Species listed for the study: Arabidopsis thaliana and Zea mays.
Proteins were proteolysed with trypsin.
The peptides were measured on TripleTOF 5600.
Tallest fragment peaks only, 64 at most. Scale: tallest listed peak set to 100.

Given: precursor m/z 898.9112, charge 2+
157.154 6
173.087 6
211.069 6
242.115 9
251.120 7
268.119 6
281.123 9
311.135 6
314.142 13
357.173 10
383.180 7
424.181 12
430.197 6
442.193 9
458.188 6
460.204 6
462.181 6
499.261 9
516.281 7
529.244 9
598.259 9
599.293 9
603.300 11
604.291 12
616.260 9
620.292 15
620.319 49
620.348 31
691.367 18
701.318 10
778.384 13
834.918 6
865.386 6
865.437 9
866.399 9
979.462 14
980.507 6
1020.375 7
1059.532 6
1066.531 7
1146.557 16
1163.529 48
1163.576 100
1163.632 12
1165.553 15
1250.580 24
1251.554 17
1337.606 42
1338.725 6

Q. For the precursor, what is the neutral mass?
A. Computed: 1795.808 Da. Method: (m/z − 1.00728) × 2.

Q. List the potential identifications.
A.
#1 ATGTESSPSNSSAPFNRS (99%)

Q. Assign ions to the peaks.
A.
620.319 → y5
691.367 → y6
778.384 → y7
865.437 → y8
979.462 → y9
1163.529 → y11
1250.580 → y12
1337.606 → y13
173.087 → b2
460.204 → b5
603.300 → y5-NH3
442.193 → b5-H2O
616.260 → b7-H2O

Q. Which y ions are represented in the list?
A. y5, y6, y7, y8, y9, y11, y12 and y13.

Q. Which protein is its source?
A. ADP,ATP carrier protein (B6SVL2, Zea mays), residues 625 to 642.

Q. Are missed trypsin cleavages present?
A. 1 in total, after R17.